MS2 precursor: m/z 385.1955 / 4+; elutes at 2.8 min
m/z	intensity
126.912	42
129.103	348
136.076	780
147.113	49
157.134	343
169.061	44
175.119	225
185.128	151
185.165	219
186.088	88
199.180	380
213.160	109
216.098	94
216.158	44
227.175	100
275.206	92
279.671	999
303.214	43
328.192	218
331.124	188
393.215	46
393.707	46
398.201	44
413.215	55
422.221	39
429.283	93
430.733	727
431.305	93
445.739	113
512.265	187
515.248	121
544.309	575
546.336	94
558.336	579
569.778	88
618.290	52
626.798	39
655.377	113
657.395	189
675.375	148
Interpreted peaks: 136.08 = imm. Y, 157.13 = a2, 175.12 = y1, 185.13 = b2, 186.09 = internal GQ, 216.10 = internal TN, 216.16 = y3²⁺, 303.21 = y2, 331.12 = internal TND, 393.22 = y6-H2O²⁺, 393.71 = y6-NH3²⁺, 422.22 = y7-NH3²⁺, 430.73 = y7²⁺, 431.31 = y3, 512.27 = y8²⁺, 515.25 = b5, 546.34 = y4, 569.78 = y9²⁺, 626.80 = y10²⁺, 675.38 = y5
Candidate peptides:
#1 AITNDYGQEDKKR - 0.99
Modifications: none
Theoretical neutral mass: 1536.7532 Da
Intensity explained: 45%
Cleavages seen: 10 of 12
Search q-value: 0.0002
Precursor neutral mass: 1536.753 Da

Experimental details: Protein digestion was performed with trypsin. The data were collected using HCD fragmentation.